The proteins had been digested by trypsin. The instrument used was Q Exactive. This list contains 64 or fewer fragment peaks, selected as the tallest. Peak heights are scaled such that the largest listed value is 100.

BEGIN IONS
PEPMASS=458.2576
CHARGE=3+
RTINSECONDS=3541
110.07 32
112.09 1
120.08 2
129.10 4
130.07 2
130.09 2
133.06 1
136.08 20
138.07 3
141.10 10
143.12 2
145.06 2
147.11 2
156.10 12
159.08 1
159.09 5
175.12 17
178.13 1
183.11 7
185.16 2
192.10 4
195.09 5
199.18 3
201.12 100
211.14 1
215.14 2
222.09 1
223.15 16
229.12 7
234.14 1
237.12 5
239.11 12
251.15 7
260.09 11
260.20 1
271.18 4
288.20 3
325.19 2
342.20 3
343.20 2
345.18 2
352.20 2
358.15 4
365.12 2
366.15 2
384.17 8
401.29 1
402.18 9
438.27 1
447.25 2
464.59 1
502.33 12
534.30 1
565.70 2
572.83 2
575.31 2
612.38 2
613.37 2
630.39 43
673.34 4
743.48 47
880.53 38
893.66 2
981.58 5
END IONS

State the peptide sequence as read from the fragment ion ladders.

Neutral mass 1371.751 Da (precursor m/z 458.2576, 3+).

The y ladder begins at 19.018 (water plus a proton) and is read from the C-terminus:
y1 175.12: +156.10 = R
y2 288.20: +113.08 = L/I
y3 401.29: +113.09 = L/I
y4 502.33: +101.04 = T
y5 630.39: +128.06 = Q
y6 743.48: +113.09 = L/I
y7 880.53: +137.05 = H
y8 981.58: +101.05 = T
Remainder from the last y ion to MH+: 391.18 = a gap (residues unknown)

These steps get as far as [391.18 Da]THLQTLLR, leaving the gaps open. I and L are not distinguished.

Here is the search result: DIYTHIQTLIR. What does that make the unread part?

391.18 = DIY (calculated 391.174)
The whole peptide comes to 1371.751 Da, against 1371.751 measured.

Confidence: confident, 99%
Annotation:
110.07 → immonium H
112.09 → immonium R-NH3
136.08 → immonium Y
175.12 → y1
201.12 → a2
215.14 → int. TL
223.15 → int. HI-CO
229.12 → b2
239.11 → int. TH
251.15 → int. HI
271.18 → y2-NH3
288.20 → y2
325.19 → int. IQT-H2O
343.20 → int. IQT
352.20 → int. THI
384.17 → int. YTH-H2O
401.29 → y3
402.18 → int. YTH
502.33 → y4
572.83 → y9^2
612.38 → y5-H2O
613.37 → y5-NH3
630.39 → y5
743.48 → y6
880.53 → y7
981.58 → y8